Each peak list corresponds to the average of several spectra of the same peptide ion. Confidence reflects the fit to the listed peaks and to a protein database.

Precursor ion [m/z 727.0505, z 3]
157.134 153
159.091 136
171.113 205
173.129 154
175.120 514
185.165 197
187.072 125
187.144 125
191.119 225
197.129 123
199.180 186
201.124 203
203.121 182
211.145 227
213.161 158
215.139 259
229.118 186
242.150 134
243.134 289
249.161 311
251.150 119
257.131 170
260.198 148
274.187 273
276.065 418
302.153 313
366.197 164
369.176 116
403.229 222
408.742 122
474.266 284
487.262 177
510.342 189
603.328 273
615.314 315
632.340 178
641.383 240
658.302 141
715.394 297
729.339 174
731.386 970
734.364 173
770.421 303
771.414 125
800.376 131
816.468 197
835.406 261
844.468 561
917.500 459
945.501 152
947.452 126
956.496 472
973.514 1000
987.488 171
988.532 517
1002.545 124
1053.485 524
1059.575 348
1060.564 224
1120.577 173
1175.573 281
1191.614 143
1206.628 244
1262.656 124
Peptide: ALRFDQIEFAAFEMHILK (confidence 99%)
PTMs: none | Monoisotopic mass: 2178.1296 Da | Matched intensity: 52% | Protein's organism: Escherichia coli
Assignments:
157.134 153 a2
159.091 136 none
171.113 205 none
173.129 154 none
175.120 514 none
185.165 197 none
187.072 125 none
187.144 125 y3(2+)
191.119 225 none
197.129 123 none
199.180 186 none
201.124 203 none
203.121 182 none
211.145 227 none
213.161 158 none
215.139 259 internal IE-CO
229.118 186 none
242.150 134 internal QI
243.134 289 internal IE
249.161 311 none
251.150 119 internal HI
257.131 170 none
260.198 148 y2
274.187 273 none
276.065 418 none
302.153 313 none
366.197 164 b6(2+)
369.176 116 none
403.229 222 none
408.742 122 none
474.266 284 none
487.262 177 b8(2+)
510.342 189 y4
603.328 273 b5
615.314 315 none
632.340 178 none
641.383 240 y5
658.302 141 none
715.394 297 none
729.339 174 none
731.386 970 b6
734.364 173 none
770.421 303 y6
771.414 125 y6+i
800.376 131 none
816.468 197 a7
835.406 261 b14(2+)
844.468 561 b7
917.500 459 y7
945.501 152 none
947.452 126 none
956.496 472 b8-NH3
973.514 1000 b8
987.488 171 none
988.532 517 y8
1002.545 124 none
1053.485 524 none
1059.575 348 y9
1060.564 224 y9+i
1120.577 173 b9
1175.573 281 none
1191.614 143 b10
1206.628 244 y10
1262.656 124 b11

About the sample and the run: The biological source of the sample is Escherichia coli. Ion dissociation was performed by HCD.